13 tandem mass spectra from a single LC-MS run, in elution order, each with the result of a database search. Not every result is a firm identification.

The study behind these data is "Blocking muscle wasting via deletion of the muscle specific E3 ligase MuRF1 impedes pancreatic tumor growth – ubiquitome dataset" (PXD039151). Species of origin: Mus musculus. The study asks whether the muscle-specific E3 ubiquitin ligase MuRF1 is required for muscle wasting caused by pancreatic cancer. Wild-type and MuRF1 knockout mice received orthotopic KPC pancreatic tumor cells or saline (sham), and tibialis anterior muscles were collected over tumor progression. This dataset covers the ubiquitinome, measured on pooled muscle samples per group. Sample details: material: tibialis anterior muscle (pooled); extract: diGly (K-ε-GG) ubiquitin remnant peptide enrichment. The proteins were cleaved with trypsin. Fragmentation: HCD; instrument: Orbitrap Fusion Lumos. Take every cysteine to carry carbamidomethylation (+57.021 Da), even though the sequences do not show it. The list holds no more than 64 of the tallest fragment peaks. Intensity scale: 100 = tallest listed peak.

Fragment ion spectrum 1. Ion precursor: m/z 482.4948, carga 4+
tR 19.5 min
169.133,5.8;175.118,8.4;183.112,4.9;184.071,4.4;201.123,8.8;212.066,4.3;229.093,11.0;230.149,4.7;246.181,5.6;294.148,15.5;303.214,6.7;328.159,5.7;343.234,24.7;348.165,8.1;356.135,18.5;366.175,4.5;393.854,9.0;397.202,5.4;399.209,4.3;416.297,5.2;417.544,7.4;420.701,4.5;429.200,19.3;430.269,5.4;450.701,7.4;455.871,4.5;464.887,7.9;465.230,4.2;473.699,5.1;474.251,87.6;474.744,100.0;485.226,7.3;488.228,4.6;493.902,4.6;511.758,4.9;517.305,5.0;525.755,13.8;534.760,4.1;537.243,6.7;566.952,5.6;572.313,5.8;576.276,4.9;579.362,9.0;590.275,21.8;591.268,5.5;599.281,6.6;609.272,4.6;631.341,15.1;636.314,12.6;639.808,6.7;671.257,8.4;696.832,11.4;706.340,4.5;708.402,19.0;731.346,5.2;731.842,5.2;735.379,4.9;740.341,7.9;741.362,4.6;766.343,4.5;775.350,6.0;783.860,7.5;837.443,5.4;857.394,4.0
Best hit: EVHHKNWHEVNSSPVK
Certainty: 99%
Other contenders: none in contention
Theoretical neutral mass: 1925.9496 Da
Taxon: Mus musculus
Explained peaks:
246.181	y2
343.234	y3
430.269	y4
517.305	y5
566.952	y14³⁺
366.175	b3
631.341	b5
534.760	b8²⁺
599.281	b9²⁺
348.165	b3-H2O
485.226	b4-H2O
525.755	b8-H2O²⁺
590.275	b9-H2O²⁺
639.808	b10-H2O²⁺
696.832	b11-H2O²⁺
740.341	b12-H2O²⁺
783.860	b13-H2O²⁺
201.123	a2

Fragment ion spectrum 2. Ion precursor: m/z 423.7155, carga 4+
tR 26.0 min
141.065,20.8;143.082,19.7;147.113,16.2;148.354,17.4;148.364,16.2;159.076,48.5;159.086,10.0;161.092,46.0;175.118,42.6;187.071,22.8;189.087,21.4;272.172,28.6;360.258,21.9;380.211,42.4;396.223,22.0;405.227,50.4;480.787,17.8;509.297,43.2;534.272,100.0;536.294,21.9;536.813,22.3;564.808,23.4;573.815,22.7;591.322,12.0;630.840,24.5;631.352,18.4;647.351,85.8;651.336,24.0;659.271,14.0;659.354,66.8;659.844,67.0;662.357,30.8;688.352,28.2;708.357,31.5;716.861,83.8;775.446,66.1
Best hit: TSADGNEK(gg)KIEMVR
Certainty: 90%
Other contenders: TSADGNEKK(gg)IEMVR (10%)
Theoretical neutral mass: 1690.8308 Da
Taxon: Mus musculus
Explained peaks (first sequence):
175.118	y1
405.227	y3
534.272	y4
647.351	y5
775.446	y6
509.297	y7²⁺
573.815	y8²⁺
630.840	y9²⁺
659.354	y10²⁺
716.861	y11²⁺
189.087	b2
564.808	y8-H2O²⁺
708.357	y11-NH3²⁺
161.092	a2
141.065	int SA-H2O
159.076	int SA
187.071	int AD

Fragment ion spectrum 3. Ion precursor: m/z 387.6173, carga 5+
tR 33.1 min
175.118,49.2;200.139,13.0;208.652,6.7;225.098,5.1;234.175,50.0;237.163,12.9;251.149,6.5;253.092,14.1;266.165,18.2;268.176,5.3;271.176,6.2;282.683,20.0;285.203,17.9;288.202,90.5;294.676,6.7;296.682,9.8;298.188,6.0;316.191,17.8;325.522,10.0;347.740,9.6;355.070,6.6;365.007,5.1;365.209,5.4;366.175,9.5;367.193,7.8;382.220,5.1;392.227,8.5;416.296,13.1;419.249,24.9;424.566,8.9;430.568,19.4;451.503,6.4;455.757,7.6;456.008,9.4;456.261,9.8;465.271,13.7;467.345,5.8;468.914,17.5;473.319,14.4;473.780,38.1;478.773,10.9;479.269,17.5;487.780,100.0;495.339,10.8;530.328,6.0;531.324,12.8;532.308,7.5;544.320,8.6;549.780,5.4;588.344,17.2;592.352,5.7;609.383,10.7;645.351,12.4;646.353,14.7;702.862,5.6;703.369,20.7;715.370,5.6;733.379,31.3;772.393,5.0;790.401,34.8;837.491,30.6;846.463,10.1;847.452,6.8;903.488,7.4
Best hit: RK(gg)PLNIDHLSDDKLR
Certainty: 90%
Other contenders: RKPLNIDHLSDDK(gg)LR (5%)
Theoretical neutral mass: 1933.0494 Da
Taxon: Mus musculus
Explained peaks (first sequence):
175.118	y1
288.202	y2
416.296	y3
208.652	y3²⁺
531.324	y4
266.165	y4²⁺
646.353	y5
733.379	y6
367.193	y6²⁺
846.463	y7
549.780	y9²⁺
609.383	b4
271.176	y2-NH3
200.139	y3-NH3²⁺
715.370	y6-H2O
382.220	b2-NH3
479.269	b3-NH3
592.352	b4-NH3
296.682	b4-NH3²⁺
645.351	prec³⁺
366.175	int IDH

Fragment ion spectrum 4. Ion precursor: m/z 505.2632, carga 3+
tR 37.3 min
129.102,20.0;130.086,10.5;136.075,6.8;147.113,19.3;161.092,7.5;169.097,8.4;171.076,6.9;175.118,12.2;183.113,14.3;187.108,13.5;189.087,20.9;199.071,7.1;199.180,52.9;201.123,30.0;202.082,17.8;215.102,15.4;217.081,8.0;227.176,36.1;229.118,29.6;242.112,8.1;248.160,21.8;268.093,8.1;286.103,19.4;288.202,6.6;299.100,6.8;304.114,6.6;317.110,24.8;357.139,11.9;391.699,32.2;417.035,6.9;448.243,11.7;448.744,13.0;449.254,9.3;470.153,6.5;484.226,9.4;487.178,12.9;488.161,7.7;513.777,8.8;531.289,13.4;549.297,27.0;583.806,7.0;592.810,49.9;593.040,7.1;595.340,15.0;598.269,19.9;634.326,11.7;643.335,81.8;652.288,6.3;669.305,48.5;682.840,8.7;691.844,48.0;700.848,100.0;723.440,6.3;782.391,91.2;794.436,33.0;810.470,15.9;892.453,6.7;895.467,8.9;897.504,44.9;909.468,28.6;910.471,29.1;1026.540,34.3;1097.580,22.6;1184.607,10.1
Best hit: IDTSAESSKFSLTK
Certainty: 99%
Other contenders: none in contention
Theoretical neutral mass: 1512.7672 Da
Taxon: Mus musculus
Explained peaks:
147.113	y1
248.160	y2
595.340	y5
723.440	y6
810.470	y7
897.504	y8
449.254	y8²⁺
1026.540	y9
513.777	y9²⁺
1097.580	y10
549.297	y10²⁺
1184.607	y11
592.810	y11²⁺
643.335	y12²⁺
700.848	y13²⁺
229.118	b2
129.102	y1-H2O
130.086	y1-NH3
583.806	y11-H2O²⁺
634.326	y12-H2O²⁺
691.844	y13-H2O²⁺
201.123	a2
161.092	int TS-CO
171.076	int TS-H2O
189.087	int TS
199.071	int DT-H2O
217.081	int DT
286.103	int DTS-H2O
304.114	int DTS

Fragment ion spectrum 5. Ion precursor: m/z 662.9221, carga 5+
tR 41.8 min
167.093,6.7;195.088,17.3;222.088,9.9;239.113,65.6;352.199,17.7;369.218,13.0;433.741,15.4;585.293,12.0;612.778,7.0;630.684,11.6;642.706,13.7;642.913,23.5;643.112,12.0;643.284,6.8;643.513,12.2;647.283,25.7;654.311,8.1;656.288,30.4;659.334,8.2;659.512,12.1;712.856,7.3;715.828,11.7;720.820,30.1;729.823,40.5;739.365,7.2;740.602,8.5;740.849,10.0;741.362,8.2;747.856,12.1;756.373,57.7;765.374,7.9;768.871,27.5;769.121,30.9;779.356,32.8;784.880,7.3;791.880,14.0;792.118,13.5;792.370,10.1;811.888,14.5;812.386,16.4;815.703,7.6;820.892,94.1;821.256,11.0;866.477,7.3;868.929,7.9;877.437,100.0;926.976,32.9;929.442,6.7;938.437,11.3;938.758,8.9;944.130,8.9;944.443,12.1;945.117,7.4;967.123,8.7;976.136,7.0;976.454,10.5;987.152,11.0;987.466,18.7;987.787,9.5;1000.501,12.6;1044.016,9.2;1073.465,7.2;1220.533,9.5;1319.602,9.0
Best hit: THIEQRPDCSSFVIESAERSDEGRYTIK
Certainty: 90%
Other contenders: none in contention
Theoretical neutral mass: 3309.5684 Da
Taxon: Mus musculus
Explained peaks:
369.218	y6²⁺
866.477	y7
433.741	y7²⁺
712.856	y12²⁺
756.373	y13²⁺
820.892	y14²⁺
877.437	y15²⁺
585.293	y15³⁺
926.976	y16²⁺
1000.501	y17²⁺
1044.016	y18²⁺
944.130	y24³⁺
987.152	y25³⁺
642.706	y27⁵⁺
239.113	b2
352.199	b3
612.778	b10²⁺
656.288	b11²⁺
729.823	b12²⁺
779.356	b13²⁺
815.703	b21³⁺
747.856	y13-NH3²⁺
811.888	y14-H2O²⁺
812.386	y14-NH3²⁺
868.929	y15-NH3²⁺
647.283	b11-H2O²⁺
720.820	b12-H2O²⁺
659.512	prec-NH3⁵⁺

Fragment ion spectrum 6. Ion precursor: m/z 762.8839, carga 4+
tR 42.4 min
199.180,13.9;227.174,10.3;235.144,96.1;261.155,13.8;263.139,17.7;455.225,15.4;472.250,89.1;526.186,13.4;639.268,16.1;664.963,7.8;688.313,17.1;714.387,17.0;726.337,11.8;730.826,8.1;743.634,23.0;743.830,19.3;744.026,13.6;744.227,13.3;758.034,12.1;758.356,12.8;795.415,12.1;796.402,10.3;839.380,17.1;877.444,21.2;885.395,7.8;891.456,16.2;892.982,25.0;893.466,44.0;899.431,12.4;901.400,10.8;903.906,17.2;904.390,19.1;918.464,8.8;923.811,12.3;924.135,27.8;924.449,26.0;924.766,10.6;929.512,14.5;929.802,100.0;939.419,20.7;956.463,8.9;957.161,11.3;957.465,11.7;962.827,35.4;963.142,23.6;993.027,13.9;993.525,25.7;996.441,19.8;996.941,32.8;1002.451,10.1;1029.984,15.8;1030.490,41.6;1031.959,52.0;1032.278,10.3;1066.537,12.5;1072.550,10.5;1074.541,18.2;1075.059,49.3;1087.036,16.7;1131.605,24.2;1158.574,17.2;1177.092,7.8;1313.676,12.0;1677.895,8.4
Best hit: YVDSEGHLYTVPIREQGNIYK(gg)PNNK
Certainty: 90%
Other contenders: none in contention
Theoretical neutral mass: 3047.5101 Da
Taxon: Mus musculus
Explained peaks:
261.155	y2
472.250	y4
714.387	y5
877.444	y6
892.982	y14²⁺
993.027	y16²⁺
263.139	b2
901.400	b8
1029.984	b18²⁺
455.225	y4-NH3
235.144	a2
993.525	y16²⁺ isotope

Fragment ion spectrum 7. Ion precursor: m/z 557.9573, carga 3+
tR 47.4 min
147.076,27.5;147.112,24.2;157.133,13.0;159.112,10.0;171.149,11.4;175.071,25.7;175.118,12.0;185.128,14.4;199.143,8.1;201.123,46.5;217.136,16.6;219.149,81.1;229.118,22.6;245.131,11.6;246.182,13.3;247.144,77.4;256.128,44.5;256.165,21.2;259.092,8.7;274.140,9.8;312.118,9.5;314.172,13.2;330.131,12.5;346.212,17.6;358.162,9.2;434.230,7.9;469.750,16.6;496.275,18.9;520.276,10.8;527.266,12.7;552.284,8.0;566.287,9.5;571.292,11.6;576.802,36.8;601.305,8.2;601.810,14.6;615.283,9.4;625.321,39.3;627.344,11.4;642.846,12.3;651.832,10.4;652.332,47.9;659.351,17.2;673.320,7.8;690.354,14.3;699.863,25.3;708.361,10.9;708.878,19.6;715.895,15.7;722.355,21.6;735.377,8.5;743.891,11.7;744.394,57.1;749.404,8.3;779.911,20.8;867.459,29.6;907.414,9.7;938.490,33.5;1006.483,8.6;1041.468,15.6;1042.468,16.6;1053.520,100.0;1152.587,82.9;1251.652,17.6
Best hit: SSVFVVDAK(gg)ESYVK
Certainty: 99%
Other contenders: none in contention
Theoretical neutral mass: 1670.8516 Da
Taxon: Mus musculus
Explained peaks:
147.112	y1
246.182	y2
496.275	y4
625.321	y5
867.459	y6
434.230	y6²⁺
938.490	y7
469.750	y7²⁺
1053.520	y8
527.266	y8²⁺
1152.587	y9
576.802	y9²⁺
1251.652	y10
699.863	y11²⁺
749.404	y12²⁺
175.071	b2
274.140	b3
520.276	b5
256.128	b3-H2O
147.076	a2
552.284	prec-NH3³⁺
171.149	int VV-CO
199.143	int VV
219.149	int VF-CO
247.144	int VF
314.172	int VVD
346.212	int VFV

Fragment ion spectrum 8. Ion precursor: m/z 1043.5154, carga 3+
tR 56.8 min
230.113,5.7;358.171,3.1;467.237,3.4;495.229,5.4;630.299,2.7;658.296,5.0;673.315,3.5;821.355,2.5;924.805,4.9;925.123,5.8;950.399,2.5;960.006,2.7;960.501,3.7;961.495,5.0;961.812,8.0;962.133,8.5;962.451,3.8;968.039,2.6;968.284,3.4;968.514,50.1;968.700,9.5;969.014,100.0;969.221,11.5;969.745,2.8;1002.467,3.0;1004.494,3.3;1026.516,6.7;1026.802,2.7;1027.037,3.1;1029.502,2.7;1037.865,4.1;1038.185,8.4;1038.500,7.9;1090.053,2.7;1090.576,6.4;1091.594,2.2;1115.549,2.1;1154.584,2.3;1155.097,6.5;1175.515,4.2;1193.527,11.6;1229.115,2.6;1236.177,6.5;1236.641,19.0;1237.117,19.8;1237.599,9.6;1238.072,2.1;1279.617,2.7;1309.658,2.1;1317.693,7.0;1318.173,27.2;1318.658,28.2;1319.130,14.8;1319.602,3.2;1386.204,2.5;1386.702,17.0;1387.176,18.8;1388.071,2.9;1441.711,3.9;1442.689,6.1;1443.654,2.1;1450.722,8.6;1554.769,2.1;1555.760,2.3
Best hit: TQQHYYEKDPKRIYYLSLEFYMGR
Certainty: 90%
Other contenders: none in contention
Theoretical neutral mass: 3127.5226 Da
Explained peaks:
673.315	y5
1002.467	y8
1115.549	y9
1554.769	y12
968.514	y15²⁺
1090.053	y17²⁺
1154.584	y18²⁺
1386.204	y21²⁺
230.113	b2
358.171	b3
495.229	b4
658.296	b5
821.355	b6
950.399	b7
1193.527	b9
960.006	y15-NH3²⁺
1441.711	y22-NH3²⁺
1175.515	b9-H2O
1155.097	b18-H2O²⁺
467.237	a4
630.299	a5
960.501	y15-NH3²⁺ isotope
969.014	y15²⁺ isotope
1555.760	y12 isotope

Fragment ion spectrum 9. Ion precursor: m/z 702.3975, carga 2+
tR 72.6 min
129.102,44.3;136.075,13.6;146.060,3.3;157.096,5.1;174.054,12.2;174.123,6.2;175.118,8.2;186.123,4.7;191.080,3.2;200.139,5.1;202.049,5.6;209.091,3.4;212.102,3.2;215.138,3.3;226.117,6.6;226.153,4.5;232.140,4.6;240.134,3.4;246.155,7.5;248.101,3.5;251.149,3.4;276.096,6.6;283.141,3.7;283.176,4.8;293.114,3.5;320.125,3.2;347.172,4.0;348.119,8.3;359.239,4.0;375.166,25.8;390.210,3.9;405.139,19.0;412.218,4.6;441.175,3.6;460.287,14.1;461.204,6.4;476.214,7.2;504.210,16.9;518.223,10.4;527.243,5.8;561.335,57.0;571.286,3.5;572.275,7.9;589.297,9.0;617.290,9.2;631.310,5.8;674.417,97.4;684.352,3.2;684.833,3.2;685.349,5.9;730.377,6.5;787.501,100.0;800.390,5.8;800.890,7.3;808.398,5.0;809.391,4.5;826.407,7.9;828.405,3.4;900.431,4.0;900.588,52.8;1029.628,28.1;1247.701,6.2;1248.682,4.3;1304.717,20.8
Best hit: KMDELLKAASLGK
Certainty: 90%
Other contenders: none in contention
Theoretical neutral mass: 1402.7854 Da
Taxon: Mus musculus
Explained peaks:
674.417	y7
787.501	y8
900.588	y9
1029.628	y10
375.166	b3
504.210	b4
617.290	b5
730.377	b6
129.102	y1-H2O
186.123	y2-H2O
347.172	a3
476.214	a4
589.297	a5
200.139	int KA

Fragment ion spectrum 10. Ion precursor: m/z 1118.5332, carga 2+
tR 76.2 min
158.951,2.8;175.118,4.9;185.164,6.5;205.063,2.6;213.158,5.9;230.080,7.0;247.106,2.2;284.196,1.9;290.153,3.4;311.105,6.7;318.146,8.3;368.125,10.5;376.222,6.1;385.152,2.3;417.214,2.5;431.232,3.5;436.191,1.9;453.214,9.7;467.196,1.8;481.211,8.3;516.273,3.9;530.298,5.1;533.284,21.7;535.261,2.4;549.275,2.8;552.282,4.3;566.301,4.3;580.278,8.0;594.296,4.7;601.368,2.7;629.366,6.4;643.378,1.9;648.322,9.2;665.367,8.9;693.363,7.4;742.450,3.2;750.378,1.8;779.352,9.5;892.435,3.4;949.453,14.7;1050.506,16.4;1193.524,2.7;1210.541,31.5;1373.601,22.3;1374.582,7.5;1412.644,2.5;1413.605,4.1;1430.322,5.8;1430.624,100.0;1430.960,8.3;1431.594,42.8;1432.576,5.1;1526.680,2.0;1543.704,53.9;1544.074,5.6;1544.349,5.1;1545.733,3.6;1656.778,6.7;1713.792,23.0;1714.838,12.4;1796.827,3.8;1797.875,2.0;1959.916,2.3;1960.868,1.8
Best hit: LVYM(ox)GLLGYCTGLMDNMLR
Certainty: 99%
Other contenders: none in contention
Theoretical neutral mass: 2235.0560 Da
Taxon: Mus musculus
Explained peaks:
175.118	y1
533.284	y4
648.322	y5
779.352	y6
892.435	y7
949.453	y8
1050.506	y9
1210.541	y10
1373.601	y11
1430.624	y12
1543.704	y13
1656.778	y14
1713.792	y15
213.158	b2
376.222	b3
580.278	b5
693.363	b6
1193.524	y10-NH3
1413.605	y12-NH3
1526.680	y13-NH3
1959.916	y17-CH4SO
629.366	b6-CH4SO
742.450	b7-CH4SO
185.164	a2
552.282	a5
665.367	a6
205.063	int M(ox)G
284.196	int GLL
311.105	int YM(ox)
318.146	int M(ox)GL
368.125	int YM(ox)G
431.232	int M(ox)GLL
467.196	int VYM(ox)G
481.211	int YM(ox)GL

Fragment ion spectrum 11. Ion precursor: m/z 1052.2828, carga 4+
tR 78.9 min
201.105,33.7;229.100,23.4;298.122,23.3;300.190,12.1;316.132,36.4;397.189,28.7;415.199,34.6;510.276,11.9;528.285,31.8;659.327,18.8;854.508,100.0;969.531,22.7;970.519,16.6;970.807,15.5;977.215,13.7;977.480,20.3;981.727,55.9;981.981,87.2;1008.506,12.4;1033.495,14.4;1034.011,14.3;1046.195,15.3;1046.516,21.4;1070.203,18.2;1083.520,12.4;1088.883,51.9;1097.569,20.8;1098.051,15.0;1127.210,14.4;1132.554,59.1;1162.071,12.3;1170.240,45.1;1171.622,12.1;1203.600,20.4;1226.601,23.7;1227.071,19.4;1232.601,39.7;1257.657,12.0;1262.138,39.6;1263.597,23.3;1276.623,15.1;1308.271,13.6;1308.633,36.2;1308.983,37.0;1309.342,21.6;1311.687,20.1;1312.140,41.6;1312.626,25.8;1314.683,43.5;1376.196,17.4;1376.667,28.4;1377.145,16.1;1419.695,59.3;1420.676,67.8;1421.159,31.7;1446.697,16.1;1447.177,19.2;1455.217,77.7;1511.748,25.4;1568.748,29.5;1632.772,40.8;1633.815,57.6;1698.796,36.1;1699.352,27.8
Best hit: LGIPMSVLMGANIASEVAEEKFCETTIGCKDPAQGQLLK
Certainty: 90%
Other contenders: none in contention
Theoretical neutral mass: 4205.0881 Da
Taxon: Mus musculus
Explained peaks:
854.508	y8
969.531	y9
1257.657	y11
1314.683	y12
510.276	y14³⁺
1033.495	y18²⁺
1097.569	y19²⁺
1162.071	y20²⁺
1226.601	y21²⁺
1262.138	y22²⁺
1376.196	y24²⁺
1419.695	y25²⁺
1455.217	y26²⁺
1511.748	y27²⁺
1568.748	y28²⁺
1046.195	y28³⁺
1632.772	y30²⁺
1088.883	y30³⁺
1132.554	y31³⁺
1170.240	y32³⁺
1446.697	b27²⁺
298.122	int PMS-H2O
300.190	int SVL
316.132	int PMS
415.199	int PMSV
528.285	int PMSVL
659.327	int PMSVLM

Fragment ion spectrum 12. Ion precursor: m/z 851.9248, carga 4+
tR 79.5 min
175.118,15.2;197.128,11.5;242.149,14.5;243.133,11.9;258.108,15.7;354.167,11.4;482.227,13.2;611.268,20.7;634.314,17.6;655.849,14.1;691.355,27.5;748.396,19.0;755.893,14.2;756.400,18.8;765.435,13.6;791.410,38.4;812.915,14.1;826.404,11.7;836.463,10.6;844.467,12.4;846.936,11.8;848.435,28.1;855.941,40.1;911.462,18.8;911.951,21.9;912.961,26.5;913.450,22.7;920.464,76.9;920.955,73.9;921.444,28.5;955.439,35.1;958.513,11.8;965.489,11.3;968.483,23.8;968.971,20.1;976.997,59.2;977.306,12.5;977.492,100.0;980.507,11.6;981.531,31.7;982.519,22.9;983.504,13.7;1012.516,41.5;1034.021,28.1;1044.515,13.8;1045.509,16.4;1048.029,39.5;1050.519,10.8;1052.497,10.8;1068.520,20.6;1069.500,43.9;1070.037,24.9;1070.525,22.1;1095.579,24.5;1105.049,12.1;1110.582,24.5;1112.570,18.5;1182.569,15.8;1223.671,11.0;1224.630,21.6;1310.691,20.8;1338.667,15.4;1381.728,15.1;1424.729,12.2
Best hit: (pyro)-QIEQEK(gg)SELQAALEEAEASLEHEEGKILR
Certainty: 55%
Other contenders: (pyro)-QIEQEKSELQAALEEAEASLEHEEGK(gg)ILR (45%)
Taxon: Mus musculus
Explained peaks (first sequence):
175.118	y1
981.531	y8
1110.582	y9
1223.671	y10
1310.691	y11
655.849	y11²⁺
1381.728	y12
755.893	y13²⁺
791.410	y14²⁺
855.941	y15²⁺
920.464	y16²⁺
976.997	y17²⁺
1012.516	y18²⁺
1048.029	y19²⁺
354.167	b3
482.227	b4
611.268	b5
1069.500	b8
1182.569	b9
846.936	y15-H2O²⁺
911.462	y16-H2O²⁺
911.951	y16-NH3²⁺
968.483	y17-NH3²⁺
1224.630	y22-NH3²⁺
197.128	a2
242.149	int LQ
243.133	int IE
258.108	int EQ
756.400	y13²⁺ isotope
977.492	y17²⁺ isotope

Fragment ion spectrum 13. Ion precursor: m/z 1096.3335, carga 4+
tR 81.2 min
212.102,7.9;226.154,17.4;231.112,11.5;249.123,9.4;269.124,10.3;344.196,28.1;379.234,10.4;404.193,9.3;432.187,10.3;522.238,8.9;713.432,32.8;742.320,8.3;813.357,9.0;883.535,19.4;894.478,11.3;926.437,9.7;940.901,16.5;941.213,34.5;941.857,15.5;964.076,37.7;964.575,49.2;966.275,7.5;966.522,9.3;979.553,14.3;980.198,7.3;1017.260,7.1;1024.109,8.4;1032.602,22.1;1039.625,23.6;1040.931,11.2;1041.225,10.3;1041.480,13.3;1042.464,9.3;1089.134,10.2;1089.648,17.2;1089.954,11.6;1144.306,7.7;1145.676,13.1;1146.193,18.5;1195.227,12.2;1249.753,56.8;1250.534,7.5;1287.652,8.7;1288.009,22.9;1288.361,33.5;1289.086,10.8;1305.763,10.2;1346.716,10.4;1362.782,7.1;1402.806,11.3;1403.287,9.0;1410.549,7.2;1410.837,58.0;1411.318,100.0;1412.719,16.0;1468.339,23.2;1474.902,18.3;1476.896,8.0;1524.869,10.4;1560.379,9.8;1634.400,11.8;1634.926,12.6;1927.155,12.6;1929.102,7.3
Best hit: FTLCPNGYYFAIDPNGYVLLHPNLQPKPIGVGIPTINLR
Certainty: 90%
Other contenders: none in contention
Theoretical neutral mass: 4381.3086 Da
Taxon: Mus musculus
Explained peaks:
713.432	y6
883.535	y8
1039.625	y10
1249.753	y12
1474.902	y14
1927.155	y18
964.076	y18²⁺
1032.602	y19²⁺
1089.134	y20²⁺
1145.676	y21²⁺
1195.227	y22²⁺
1410.837	y26²⁺
1468.339	y27²⁺
1524.869	y28²⁺
1560.379	y29²⁺
249.123	b2
522.238	b4
964.575	y9-H2O
1024.109	y19-NH3²⁺
231.112	b2-H2O
344.196	b3-H2O
212.102	int PN
226.154	int PK
269.124	int PNG
432.187	int PNGY
742.320	int PNGYYF